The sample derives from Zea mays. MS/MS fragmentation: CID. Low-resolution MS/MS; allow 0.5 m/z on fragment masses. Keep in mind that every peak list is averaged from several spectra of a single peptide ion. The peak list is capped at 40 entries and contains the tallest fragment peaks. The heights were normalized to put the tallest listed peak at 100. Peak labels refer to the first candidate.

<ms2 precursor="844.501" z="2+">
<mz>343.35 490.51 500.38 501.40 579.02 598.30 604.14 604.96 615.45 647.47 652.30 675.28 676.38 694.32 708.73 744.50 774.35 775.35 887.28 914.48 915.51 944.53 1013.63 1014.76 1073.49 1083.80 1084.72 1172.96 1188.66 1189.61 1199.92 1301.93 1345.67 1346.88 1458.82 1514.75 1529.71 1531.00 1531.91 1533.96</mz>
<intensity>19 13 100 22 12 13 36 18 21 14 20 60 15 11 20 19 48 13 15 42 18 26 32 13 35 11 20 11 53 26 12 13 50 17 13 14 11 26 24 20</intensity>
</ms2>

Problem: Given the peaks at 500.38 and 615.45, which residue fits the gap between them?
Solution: The separation is 115.07, consistent with aspartate (D) at residue mass 115.03.

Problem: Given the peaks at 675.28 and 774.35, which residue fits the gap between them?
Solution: The match is valine (V): gap 99.07, residue mass 99.07.

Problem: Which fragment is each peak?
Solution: 500.38 [y4] | 615.45 [y5 +D] | 744.50 [y6 +E] | 914.48 [y8 +AV] | 1013.63 [y9 +V] | 1084.72 [y10 +A] | 1345.67 [y12 +FN] | 343.35 [b1 +[TMT6plex]-L] | 490.51 [b2 +F] | 604.14 [b3 +N] | 675.28 [b4 +A] | 774.35 [b5 +V] | 944.53 [b7 +AV] | 1073.49 [b8 +E] | 1188.66 [b9 +D] | 1301.93 [b10 +L] | 598.30 [y5-NH3] | 647.47 [a4] | 501.40 [y4 M+1] | 604.96 [b3 M+1] | 676.38 [b4 M+1] | 775.35 [b5 M+1] | 915.51 [y8 M+1] | 1014.76 [y9 M+1] | 1189.61 [b9 M+1]

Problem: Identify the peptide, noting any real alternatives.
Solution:
  [TMT6plex]-LFNAVAVEDLIVR | high

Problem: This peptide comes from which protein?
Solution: Thiamine thiazole synthase 1, chloroplastic (THI1-1, Q41738), residues 187 to 199 (not unique: other genes encoding it, 1).

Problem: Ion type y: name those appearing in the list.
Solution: y4, y5, y6, y8, y9, y10 and y12.

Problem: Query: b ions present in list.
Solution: b1, b2, b3, b4, b5, b7, b8, b9 and b10.